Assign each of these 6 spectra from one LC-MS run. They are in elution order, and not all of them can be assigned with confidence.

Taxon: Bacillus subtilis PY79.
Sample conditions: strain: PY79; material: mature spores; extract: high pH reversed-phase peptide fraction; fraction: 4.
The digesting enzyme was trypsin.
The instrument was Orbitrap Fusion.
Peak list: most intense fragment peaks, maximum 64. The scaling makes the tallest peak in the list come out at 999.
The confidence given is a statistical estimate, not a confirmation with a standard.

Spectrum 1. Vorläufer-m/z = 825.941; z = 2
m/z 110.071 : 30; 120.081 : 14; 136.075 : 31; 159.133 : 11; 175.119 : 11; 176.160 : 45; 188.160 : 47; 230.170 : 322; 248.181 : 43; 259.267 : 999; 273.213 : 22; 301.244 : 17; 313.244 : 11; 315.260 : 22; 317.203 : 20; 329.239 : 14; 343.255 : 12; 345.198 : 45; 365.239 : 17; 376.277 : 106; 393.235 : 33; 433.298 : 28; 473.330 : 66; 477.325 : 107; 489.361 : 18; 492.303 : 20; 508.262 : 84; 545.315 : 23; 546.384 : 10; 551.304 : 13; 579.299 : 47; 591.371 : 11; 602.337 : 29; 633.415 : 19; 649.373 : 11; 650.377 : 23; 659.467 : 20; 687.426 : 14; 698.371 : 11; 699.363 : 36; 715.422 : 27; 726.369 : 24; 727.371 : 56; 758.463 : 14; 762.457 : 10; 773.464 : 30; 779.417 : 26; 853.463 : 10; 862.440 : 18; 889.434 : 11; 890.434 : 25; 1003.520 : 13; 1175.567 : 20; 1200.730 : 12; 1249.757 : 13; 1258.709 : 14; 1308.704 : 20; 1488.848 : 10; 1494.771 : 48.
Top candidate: [TMT6plex]-YDAFYLGN[Deamidated]TK[TMT6plex] (60%)
Annotated peaks: y1+ = 376.277, y2+ = 477.325, y4+ = 649.373, y5+ = 762.457, b1+ = 393.235, b2+ = 508.262, b3+ = 579.299, b4+ = 726.369, b5+ = 889.434, a1+ = 365.239, a3+ = 551.304, a4+ = 698.371, imm(F) = 120.081, imm(Y) = 136.075, cleaved tag = 230.170

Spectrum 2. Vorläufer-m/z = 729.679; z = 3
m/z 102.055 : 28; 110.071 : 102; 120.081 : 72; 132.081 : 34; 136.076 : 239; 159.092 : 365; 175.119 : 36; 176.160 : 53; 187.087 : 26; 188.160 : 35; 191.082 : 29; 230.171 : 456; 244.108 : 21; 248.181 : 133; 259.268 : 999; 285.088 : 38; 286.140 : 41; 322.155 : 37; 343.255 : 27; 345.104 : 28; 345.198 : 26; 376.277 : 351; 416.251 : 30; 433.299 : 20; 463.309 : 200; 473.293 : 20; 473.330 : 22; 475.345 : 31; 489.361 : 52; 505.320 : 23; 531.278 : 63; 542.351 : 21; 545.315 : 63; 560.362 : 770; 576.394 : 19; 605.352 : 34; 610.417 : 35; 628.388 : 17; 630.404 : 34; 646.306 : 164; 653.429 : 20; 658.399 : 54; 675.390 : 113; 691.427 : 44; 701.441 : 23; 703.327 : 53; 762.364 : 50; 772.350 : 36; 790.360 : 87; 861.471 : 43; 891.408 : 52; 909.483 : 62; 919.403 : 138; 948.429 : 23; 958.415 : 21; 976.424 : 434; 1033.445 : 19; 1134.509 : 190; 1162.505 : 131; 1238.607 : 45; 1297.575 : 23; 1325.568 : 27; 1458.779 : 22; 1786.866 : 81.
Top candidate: [TMT6plex]-WDDGSEGWYWDPSK[TMT6plex] via the M+1 peak (99%)
Elemental formula: C96[13C]8H138N20[15N]2O30
Matched intensity: 63%
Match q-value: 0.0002
Annotated peaks: y1+ = 376.277, y2+ = 463.309, y3+ = 560.362, y4+ = 675.390, y5+ = 861.471, b1+ = 416.251, b2+ = 531.278, b3+ = 646.306, b4+ = 703.327, b5+ = 790.360, b6+ = 919.403, b7+ = 976.424, b8+ = 1162.505, b9+ = 1325.568, y3-H2O+ = 542.351, b5-H2O+ = 772.350, b7-H2O+ = 958.415, a5+ = 762.364, a6+ = 891.408, a7+ = 948.429, a8+ = 1134.509, a9+ = 1297.575, internal GW = 244.108, imm(E) = 102.055, imm(Y) = 136.076, imm(W) = 159.092, cleaved tag = 230.171

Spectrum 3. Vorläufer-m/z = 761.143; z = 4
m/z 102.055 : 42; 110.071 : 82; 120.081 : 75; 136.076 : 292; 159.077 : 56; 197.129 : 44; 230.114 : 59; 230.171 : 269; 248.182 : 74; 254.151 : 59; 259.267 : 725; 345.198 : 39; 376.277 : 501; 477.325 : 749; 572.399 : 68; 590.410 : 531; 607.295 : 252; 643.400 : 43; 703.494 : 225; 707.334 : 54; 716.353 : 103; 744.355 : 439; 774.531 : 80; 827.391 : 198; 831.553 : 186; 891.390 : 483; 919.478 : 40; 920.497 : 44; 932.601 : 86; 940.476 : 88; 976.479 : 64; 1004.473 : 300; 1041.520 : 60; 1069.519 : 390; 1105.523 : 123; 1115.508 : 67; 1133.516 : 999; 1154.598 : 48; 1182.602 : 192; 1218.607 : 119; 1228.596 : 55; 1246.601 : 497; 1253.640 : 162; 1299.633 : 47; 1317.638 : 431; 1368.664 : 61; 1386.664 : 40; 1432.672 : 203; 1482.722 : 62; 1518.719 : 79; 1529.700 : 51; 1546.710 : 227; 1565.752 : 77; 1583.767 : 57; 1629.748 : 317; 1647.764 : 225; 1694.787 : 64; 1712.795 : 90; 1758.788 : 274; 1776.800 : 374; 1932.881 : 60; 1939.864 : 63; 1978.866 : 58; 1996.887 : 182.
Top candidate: [TMT6plex]-DFDHM[Oxidation]LEIANN[Deamidated]TEYGLTGALLTK[TMT6plex] (55%); [TMT6plex]-DFDHM[Oxidation]LEIAN[Deamidated]NTEYGLTGALLTK[TMT6plex] (45%)
Annotated peaks for the first candidate: y1+ = 376.277, y2+ = 477.325, y3+ = 590.410, y4+ = 703.494, y5+ = 774.531, y6+ = 831.553, y7+ = 932.601, b1+ = 345.198, b3+ = 607.295, b4+ = 744.355, b5+ = 891.390, b6+ = 1004.473, b7+ = 1133.516, b8+ = 1246.601, b9+ = 1317.638, b11+ = 1546.710, b12+ = 1647.764, b13+ = 1776.800, b14+ = 1939.864, b15+ = 1996.887, y3-H2O+ = 572.399, b5-CH4SO+ = 827.391, b6-CH4SO+ = 940.476, b7-CH4SO+ = 1069.519, b7-H2O+ = 1115.508, b8-CH4SO+ = 1182.602, b8-H2O+ = 1228.596, b9-CH4SO+ = 1253.640, b9-H2O+ = 1299.633, b10-H2O++ = 707.334, b12-CH4SO+ = 1583.767, b12-H2O+ = 1629.748, b13-CH4SO+ = 1712.795, b13-H2O+ = 1758.788, b15-CH4SO+ = 1932.881, b15-H2O+ = 1978.866, a6+ = 976.479, a7+ = 1105.523, a8+ = 1218.607, a11+ = 1518.719, internal TG = 159.077, internal TGA = 230.114, imm(E) = 102.055, imm(H) = 110.071, imm(F) = 120.081, imm(Y) = 136.076, cleaved tag = 230.171

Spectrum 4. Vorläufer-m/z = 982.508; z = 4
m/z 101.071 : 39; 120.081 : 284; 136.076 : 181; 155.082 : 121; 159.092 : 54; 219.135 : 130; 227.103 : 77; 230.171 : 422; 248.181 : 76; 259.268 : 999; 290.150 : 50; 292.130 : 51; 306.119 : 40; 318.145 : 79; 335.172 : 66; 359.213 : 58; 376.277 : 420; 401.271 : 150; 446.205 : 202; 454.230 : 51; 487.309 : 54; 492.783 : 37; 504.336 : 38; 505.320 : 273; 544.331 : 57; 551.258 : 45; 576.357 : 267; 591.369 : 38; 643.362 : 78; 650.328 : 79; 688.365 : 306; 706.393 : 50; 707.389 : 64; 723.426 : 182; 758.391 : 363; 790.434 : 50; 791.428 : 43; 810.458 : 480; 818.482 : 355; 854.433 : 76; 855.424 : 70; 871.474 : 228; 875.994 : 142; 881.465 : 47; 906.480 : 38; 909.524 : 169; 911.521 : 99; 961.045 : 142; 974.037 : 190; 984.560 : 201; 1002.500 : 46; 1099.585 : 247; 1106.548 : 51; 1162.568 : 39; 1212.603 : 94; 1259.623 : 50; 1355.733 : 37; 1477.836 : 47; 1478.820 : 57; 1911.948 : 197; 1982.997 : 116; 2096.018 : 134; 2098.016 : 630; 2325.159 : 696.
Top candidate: [TMT6plex]-EQGVDLIDC[Carbamidomethyl]SSGALVHADINVFPGYQVSFAEK[TMT6plex] via the M+3 peak (75%); [TMT6plex]-EQGVDLIDC[Carbamidomethyl]SSGALVHADIN[Deamidated]VFPGYQVSFAEK[TMT6plex] via the M+2 peak (10%)
Annotated peaks for the first candidate: y1+ = 376.277, y2+ = 505.320, y3+ = 576.357, y4+ = 723.426, y5+ = 810.458, y6+ = 909.524, b1+ = 359.213, b4+ = 643.362, b5+ = 758.391, b6+ = 871.474, b7+ = 984.560, b8+ = 1099.585, b9+ = 1259.623, b20++ = 1162.568, y2-H2O+ = 487.309, y4-NH3+ = 706.393, internal PGY = 318.145, internal PGYQ = 446.205, imm(Q) = 101.071, imm(F) = 120.081, imm(Y) = 136.076, cleaved tag = 230.171

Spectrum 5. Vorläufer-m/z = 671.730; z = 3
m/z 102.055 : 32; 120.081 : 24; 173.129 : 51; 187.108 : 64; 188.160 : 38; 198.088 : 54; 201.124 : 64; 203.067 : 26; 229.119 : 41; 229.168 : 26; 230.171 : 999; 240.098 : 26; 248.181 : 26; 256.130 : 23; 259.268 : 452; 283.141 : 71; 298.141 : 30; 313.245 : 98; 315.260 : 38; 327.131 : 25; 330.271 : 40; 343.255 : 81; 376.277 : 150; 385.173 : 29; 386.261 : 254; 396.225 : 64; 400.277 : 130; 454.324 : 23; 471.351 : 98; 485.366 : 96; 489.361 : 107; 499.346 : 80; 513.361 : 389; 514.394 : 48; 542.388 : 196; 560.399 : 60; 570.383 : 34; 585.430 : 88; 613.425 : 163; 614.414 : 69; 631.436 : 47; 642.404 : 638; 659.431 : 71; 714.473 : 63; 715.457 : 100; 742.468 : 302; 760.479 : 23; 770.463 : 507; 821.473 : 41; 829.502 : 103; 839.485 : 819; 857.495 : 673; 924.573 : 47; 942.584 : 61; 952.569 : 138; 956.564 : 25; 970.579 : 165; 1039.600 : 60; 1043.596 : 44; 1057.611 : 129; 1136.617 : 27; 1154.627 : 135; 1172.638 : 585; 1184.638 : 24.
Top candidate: [TMT6plex]-IGIEQSLSD[Dehydrated]VEAALK[TMT6plex] (60%); [TMT6plex]-IGIEQSLSDVE[Dehydrated]AALK[TMT6plex] (25%)
Annotated peaks for the first candidate: y1+ = 376.277, y2+ = 489.361, y3+ = 560.399, y4+ = 631.436, y5+ = 760.479, y7+ = 956.564, y8+ = 1043.596, b1+ = 343.255, b2+ = 400.277, b3+ = 513.361, b4+ = 642.404, b5+ = 770.463, b6+ = 857.495, b7+ = 970.579, b8+ = 1057.611, b9+ = 1154.627, y2-H2O+ = 471.351, y3-H2O+ = 542.388, y4-H2O+ = 613.425, y4-NH3+ = 614.414, y5-H2O+ = 742.468, b6-H2O+ = 839.485, b7-H2O+ = 952.569, b8-H2O+ = 1039.600, b9-H2O+ = 1136.617, a1+ = 315.260, a3+ = 485.366, a6+ = 829.502, a7+ = 942.584, internal SL-CO = 173.129, internal SL = 201.124, internal VE = 229.119, internal LSD[Dehydrated] = 298.141, internal SLSD[Dehydrated] = 385.173, imm(E) = 102.055, cleaved tag = 230.171

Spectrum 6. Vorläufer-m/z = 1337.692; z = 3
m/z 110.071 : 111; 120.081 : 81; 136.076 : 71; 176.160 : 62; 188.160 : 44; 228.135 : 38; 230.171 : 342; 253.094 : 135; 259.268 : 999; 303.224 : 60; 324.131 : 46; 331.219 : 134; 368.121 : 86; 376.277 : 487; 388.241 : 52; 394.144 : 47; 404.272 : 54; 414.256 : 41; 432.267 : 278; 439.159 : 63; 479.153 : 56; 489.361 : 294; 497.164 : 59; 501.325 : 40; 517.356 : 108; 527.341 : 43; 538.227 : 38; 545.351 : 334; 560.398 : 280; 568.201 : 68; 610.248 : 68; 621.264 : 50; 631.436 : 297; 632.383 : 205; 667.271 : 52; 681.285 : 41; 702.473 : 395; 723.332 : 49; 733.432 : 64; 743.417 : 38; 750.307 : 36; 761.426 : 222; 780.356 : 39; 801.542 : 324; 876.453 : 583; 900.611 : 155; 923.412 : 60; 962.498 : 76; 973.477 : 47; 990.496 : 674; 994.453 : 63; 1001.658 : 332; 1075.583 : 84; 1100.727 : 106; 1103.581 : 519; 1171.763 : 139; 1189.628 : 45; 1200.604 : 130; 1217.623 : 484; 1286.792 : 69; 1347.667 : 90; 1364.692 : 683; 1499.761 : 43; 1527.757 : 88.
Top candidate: [TMT6plex]-TTISEN[Deamidated]NLNFYM[Oxidation]TAAAELLEDHDAVTVVAAAIK[TMT6plex] (95%)
Elemental formula: C171[13C]8H286N40[15N]2O59S
Matched intensity: 83%
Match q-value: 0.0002
Annotated peaks: y1+ = 376.277, y2+ = 489.361, y3+ = 560.398, y4+ = 631.436, y5+ = 702.473, y6+ = 801.542, y7+ = 900.611, y8+ = 1001.658, y9+ = 1100.727, y10+ = 1171.763, y11+ = 1286.792, b1+ = 331.219, b2+ = 432.267, b3+ = 545.351, b4+ = 632.383, b5+ = 761.426, b6+ = 876.453, b7+ = 990.496, b8+ = 1103.581, b9+ = 1217.623, b10+ = 1364.692, b11+ = 1527.757, b2-H2O+ = 414.256, b3-H2O+ = 527.341, b5-H2O+ = 743.417, b7-NH3+ = 973.477, b9-NH3+ = 1200.604, b10-NH3+ = 1347.667, a1+ = 303.224, a2+ = 404.272, a3+ = 517.356, a5+ = 733.432, a7+ = 962.498, a8+ = 1075.583, a9+ = 1189.628, a11+ = 1499.761, internal NL = 228.135, internal DH = 253.094, internal HDA = 324.131, internal DHD = 368.121, internal DHDA = 439.159, internal EDHD = 497.164, imm(H) = 110.071, imm(F) = 120.081, imm(Y) = 136.076, cleaved tag = 230.171